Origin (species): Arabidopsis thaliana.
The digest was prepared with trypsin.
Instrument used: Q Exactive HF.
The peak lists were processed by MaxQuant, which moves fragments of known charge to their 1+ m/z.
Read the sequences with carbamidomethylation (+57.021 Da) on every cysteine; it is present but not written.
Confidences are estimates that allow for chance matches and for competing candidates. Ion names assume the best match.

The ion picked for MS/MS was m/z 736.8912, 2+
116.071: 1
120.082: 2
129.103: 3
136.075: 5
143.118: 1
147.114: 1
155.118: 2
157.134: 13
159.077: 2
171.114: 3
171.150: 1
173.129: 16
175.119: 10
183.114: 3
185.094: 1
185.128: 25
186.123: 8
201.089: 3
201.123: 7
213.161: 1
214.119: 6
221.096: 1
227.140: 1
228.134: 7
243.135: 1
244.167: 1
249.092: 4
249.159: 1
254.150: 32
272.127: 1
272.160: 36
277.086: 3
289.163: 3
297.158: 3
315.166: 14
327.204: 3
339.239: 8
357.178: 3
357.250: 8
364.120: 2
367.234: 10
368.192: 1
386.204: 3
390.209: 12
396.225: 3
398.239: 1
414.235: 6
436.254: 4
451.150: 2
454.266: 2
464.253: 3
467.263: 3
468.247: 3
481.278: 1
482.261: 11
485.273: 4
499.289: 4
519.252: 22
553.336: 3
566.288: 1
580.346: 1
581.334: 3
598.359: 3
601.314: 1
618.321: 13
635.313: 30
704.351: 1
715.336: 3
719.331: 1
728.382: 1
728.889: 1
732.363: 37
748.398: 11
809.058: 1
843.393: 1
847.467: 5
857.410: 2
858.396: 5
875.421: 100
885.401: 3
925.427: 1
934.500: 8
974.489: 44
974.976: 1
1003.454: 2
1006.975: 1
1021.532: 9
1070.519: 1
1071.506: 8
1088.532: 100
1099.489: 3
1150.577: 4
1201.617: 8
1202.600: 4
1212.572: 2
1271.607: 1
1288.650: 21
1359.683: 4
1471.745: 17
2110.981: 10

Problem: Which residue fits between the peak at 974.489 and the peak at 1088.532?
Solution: Peak-to-peak difference 114.043; matches asparagine (N), residue mass 114.043.

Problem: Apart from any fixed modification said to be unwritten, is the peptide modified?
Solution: Yes, list methylation on E7.

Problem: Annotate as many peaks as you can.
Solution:
y9: 1088.532
y7: 875.421
y8: 974.489
y6: 732.363
b3: 272.160
b3-18: 254.150
b2: 185.128
y4: 519.252
y11: 1288.650
int(SI-28): 173.129
int(SIN): 315.166
a2: 157.134
y5: 618.321
y3: 390.209
b5-17: 482.261
b4-18: 367.234
y1: 175.119
y9-17: 1071.506
y10: 1201.617
int(NV-28): 186.123
int(SI): 201.123
int(IN): 228.134
int(SINV): 414.235
int(NV): 214.119
y7-17: 858.396
b5: 499.289
y12: 1359.683
int(NVE[Methyl]): 357.178
b6: 598.359
y2: 289.163
int(SI-18): 183.114
int(INV): 327.204
int(ASIN): 386.204
b6-17: 581.334
y6-17: 715.336
int(SIN-18): 297.158
int(AS): 159.077
y7-18: 857.410
int(VE[Methyl]): 243.135
b5-18: 481.278
a3: 244.167
y10^2+: 601.314
b6-18: 580.346
p-17^2+ isotope: 728.889
p-17^2+: 728.382
y9-18: 1070.519

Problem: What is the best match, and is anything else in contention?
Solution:
- LASINVE[Methyl]NVETNR: 90%

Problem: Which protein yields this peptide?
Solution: Fructose-bisphosphate aldolase 8, cytosolic (FBA8, Q9LF98), residues 40 to 52 (other genes whose proteins hold it: 2).